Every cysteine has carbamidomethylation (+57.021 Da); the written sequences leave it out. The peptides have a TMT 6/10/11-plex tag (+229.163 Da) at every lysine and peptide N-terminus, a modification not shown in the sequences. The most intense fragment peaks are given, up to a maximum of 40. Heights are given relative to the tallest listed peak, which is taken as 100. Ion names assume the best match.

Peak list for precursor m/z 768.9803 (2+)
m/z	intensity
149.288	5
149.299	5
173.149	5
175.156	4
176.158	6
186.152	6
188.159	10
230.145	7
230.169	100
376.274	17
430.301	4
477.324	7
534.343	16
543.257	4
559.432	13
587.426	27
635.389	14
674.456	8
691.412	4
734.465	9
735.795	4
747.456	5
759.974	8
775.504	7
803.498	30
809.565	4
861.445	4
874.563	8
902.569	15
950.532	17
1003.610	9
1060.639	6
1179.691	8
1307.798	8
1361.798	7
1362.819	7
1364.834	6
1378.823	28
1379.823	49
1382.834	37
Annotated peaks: 230.169 = tag ion, 376.274 = y1, 477.324 = y2, 534.343 = y3, 559.432 = a1, 587.426 = b1, 635.389 = y4, 674.456 = b2, 734.465 = y5, 759.974 = p-H2O^2, 775.504 = a3, 803.498 = b3, 902.569 = b4, 950.532 = y7, 1003.610 = b5, 1060.639 = b6
Interpretation: KSEVTGTK
Match probability: 99%
Alternative assignments: -
Calculated mass: 1535.9491 Da | Mass error: -2.0 ppm | Intensity explained: 56% | Bond coverage: 7 of 7 | Protein's organism: Mus musculus | Measured neutral mass: 1535.946 Da | Order not fixed by the main ion series: none

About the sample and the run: The study covers Homo sapiens and Mus musculus. enzyme=trypsin. Fragmentation method: HCD.